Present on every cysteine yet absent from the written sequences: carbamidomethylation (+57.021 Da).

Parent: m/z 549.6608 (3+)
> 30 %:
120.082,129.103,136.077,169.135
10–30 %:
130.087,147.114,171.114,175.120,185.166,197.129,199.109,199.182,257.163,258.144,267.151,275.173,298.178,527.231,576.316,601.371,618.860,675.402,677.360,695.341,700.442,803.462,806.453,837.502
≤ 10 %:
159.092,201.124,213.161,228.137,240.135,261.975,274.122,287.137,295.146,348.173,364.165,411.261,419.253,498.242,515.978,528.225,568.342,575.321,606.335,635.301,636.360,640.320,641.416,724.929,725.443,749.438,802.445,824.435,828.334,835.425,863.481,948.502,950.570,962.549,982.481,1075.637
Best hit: TPVLTGQIHVGGLVQK
Assignment confidence: 99%
Mods: none
Calculated monoisotopic mass: 1645.9515 Da
Precursor error: +5.5 ppm
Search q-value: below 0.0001
Precursor neutral mass: 1645.961 Da
Order not shown by the fragments: G6-I8, G11-V14
Annotated peaks: 129.10 -> y1-H2O; 130.09 -> y1-NH3; 147.11 -> y1; 171.11 -> a2; 199.11 -> b2; 228.14 -> internal-GGL; 257.16 -> y2-H2O; 258.14 -> y2-NH3; 275.17 -> y2; 287.14 -> internal-TGQ; 298.18 -> b3; 411.26 -> b4; 419.25 -> y8²⁺; 515.98 -> y15³⁺; 568.34 -> y11²⁺; 601.37 -> y6; 618.86 -> y12²⁺; 675.40 -> y13²⁺; 700.44 -> y7; 724.93 -> y14²⁺; 837.50 -> y8

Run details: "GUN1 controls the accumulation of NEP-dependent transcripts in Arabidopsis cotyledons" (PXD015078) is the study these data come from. The sample material stems from Arabidopsis thaliana. The sample: strain: Col-0; genotype: wild type; material: seedlings (cotyledons); treatment: lincomycin; time: 6 days after sowing; extract: soluble protein fraction. The peptides come from proteins digested with trypsin. Spectra from Q Exactive.